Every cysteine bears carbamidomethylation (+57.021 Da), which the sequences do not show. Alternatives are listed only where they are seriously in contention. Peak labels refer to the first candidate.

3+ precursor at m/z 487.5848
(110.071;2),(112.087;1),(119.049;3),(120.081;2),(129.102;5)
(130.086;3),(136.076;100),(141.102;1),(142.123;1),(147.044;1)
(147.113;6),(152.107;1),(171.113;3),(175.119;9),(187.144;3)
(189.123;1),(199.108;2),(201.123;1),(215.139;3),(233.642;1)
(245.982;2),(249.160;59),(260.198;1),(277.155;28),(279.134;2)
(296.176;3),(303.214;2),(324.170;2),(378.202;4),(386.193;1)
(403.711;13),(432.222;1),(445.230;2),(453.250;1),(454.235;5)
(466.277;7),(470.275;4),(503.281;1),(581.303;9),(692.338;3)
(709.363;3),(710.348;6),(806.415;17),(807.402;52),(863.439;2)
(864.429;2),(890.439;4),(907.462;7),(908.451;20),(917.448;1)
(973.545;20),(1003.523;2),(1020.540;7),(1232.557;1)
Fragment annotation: none
Best hit: none found
Measured neutral mass: 1459.733 Da

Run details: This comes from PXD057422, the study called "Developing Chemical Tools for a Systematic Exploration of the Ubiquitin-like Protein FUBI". Material from Homo sapiens was analysed. Sample details: strain: HEK293T; material: cell lysate pulldown; extract: neutravidin affinity pulldown. Protein cleavage by trypsin. Mass spectrometer: Orbitrap Exploris 480. Charge deconvolution was applied to those fragments whose charge was readable.